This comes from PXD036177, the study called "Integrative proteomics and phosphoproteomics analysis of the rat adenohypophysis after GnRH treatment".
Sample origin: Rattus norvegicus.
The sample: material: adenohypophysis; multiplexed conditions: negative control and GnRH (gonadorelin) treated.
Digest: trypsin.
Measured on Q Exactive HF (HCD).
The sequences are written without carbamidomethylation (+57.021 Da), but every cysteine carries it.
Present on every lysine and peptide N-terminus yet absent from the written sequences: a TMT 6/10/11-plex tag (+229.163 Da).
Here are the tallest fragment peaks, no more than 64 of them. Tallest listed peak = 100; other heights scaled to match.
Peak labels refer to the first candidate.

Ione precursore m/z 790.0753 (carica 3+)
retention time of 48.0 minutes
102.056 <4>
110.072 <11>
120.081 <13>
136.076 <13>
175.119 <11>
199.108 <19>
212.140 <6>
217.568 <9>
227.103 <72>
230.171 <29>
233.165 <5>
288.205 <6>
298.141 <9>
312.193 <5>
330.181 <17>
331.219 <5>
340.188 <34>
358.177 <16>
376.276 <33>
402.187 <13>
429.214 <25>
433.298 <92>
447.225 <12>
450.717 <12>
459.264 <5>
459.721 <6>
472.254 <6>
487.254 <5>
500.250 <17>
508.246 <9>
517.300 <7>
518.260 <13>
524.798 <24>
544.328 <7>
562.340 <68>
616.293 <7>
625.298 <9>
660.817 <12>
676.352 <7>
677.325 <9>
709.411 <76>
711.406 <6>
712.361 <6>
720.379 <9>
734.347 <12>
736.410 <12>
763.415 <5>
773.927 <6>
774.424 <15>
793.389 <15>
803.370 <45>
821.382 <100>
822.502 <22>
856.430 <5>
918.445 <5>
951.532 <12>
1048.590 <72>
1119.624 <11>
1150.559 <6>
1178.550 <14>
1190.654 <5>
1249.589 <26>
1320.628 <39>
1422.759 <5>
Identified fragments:
b(5) 821.382
y(2) 433.298
y(4) 709.411
internal PE 227.103
y(7) 1048.590
y(3) 562.340
b(5)-H2O 803.370
b(10) 1320.628
internal PEL 340.188
y(1) 376.276
cleaved tag 230.171
b(9) 1249.589
internal PPYA 429.214
y(7)^2 524.798
y(5) 822.502
internal PE-CO 199.108
internal PPYAA 500.250
internal PPY 358.177
a(5) 793.389
y(12)^2 774.424
b(8) 1178.550
immonium F 120.081
immonium Y 136.076
b(4) 734.347
internal LFEG 447.225
y(6) 951.532
y(8) 1119.624
internal APE 298.141
b(3) 677.325
y(3)-H2O 544.328
b(2) 517.300
a(8) 1150.559
b(6) 918.445
internal PELF 487.254
y(9) 1190.654
b(1) 331.219
immonium E 102.056
Top hit: TWCGSPPYAAPELFEGK [0.99]
PTMs: only the fixed ones
Formula: C104[13C]8H164N22[15N]2O30S
Calculated mass: 2367.1975 Da
Precursor mass error: +2.8 ppm
Residues the ladder does not order: P7-Y8